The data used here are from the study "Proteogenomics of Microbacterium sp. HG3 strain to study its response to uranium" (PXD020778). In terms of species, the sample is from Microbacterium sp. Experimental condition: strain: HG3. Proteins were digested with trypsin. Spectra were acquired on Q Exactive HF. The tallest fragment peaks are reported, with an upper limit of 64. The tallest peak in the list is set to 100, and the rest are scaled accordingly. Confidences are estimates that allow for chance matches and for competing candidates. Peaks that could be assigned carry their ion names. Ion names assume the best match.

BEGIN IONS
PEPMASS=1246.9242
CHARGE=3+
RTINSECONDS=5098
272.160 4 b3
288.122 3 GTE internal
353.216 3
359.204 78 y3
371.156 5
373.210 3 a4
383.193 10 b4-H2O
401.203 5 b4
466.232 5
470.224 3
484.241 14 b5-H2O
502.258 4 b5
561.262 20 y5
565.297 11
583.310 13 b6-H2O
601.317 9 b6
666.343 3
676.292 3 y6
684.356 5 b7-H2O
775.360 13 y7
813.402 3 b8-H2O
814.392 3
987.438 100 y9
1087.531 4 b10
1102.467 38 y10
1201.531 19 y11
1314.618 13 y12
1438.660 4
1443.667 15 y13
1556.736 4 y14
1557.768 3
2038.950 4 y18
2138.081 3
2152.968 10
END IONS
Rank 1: LGTETVTEQQQVTADVSHEEIELVDPDVDSDPSR (0.90)
Chemical formula: C155H248N42O65 | Theoretical neutral mass: 3737.7392 Da | Mass error: +3.1 ppm | Intensity explained: 88% | Cleavages seen: 16 of 33 | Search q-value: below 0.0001 | Observed mass: 3737.751 Da | Stretches of unproven order: L1-T3, T7-Q10, Q11-V16, S17-E20, P26-D27, S30-D31, P32-R34